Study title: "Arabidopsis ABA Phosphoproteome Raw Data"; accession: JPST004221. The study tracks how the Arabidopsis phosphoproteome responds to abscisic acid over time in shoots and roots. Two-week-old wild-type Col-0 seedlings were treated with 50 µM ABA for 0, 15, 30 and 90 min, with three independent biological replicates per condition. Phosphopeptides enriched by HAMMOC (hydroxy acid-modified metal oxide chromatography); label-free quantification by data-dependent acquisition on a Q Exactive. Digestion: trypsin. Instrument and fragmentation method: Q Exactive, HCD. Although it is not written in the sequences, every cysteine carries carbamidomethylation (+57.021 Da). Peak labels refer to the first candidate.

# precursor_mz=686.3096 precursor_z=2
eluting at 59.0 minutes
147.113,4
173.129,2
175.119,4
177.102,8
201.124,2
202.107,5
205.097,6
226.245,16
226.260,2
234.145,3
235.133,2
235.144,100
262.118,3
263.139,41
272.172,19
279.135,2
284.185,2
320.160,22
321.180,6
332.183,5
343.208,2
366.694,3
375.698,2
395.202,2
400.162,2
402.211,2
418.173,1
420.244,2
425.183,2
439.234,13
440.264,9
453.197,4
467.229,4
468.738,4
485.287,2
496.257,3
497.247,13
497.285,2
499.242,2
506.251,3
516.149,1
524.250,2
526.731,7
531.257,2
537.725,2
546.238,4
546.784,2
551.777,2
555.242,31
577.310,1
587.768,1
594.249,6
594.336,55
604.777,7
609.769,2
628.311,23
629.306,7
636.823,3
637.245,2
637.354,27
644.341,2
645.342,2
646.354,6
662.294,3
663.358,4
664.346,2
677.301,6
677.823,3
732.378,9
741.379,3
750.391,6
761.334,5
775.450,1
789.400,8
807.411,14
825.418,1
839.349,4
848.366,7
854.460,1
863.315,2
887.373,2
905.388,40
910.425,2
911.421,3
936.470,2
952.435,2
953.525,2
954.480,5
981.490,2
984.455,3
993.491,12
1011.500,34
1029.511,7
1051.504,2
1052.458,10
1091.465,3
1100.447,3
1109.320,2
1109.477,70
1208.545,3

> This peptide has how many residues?
13 residues in total.

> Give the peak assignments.
235.144 is a2+, 1109.477 is y11+, 594.336 is y6+, 263.139 is b2+, 905.388 is y9+, 1011.500 is y11-H3PO4+, 555.242 is y11++, 320.160 is b3+, 272.172 is y2+, 807.411 is y9-H3PO4+, 439.234 is a4+, 1052.458 is y10+, 440.264 is y4+, 177.102 is int(GF-CO), 604.777 is y12++, 526.731 is y10++, 848.366 is y8+, 677.301 is parent-H2O++, 750.391 is y8-H3PO4+, 205.097 is int(GF), 332.183 is y7-H3PO4++, 954.480 is y10-H3PO4+, 761.334 is y7+, 453.197 is y9++, 467.229 is b4+, 175.119 is y1+, 663.358 is y7-H3PO4+, 546.238 is y11-H2O++, 506.251 is y11-H3PO4++, 1091.465 is y11-H2O+, 262.118 is int(GFG), 1100.447 is b11+, 496.257 is a5+, 1208.545 is y12+, 524.250 is b5+, 497.285 is y5+, 343.208 is y3+, 887.373 is y9-H2O+, 375.698 is y8-H3PO4++, 577.310 is y6-NH3+

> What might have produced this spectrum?
* YVGFGSS(+79.97)PGPAPR | almost certain, 99%

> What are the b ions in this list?
b2, b3, b4, b5 and b11.

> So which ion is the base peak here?
At m/z 235.144: a2+, corresponding to the first 2 residues (YV), charge 1+, minus CO.

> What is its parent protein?
ADP-ribosylation factor GTPase-activating protein AGD7 (AGD7, O80925), residues 234 to 246 (shared; other genes: 1).

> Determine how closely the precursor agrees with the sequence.
The calculated m/z equals 686.3083; accordingly, the error equals +1.9 ppm.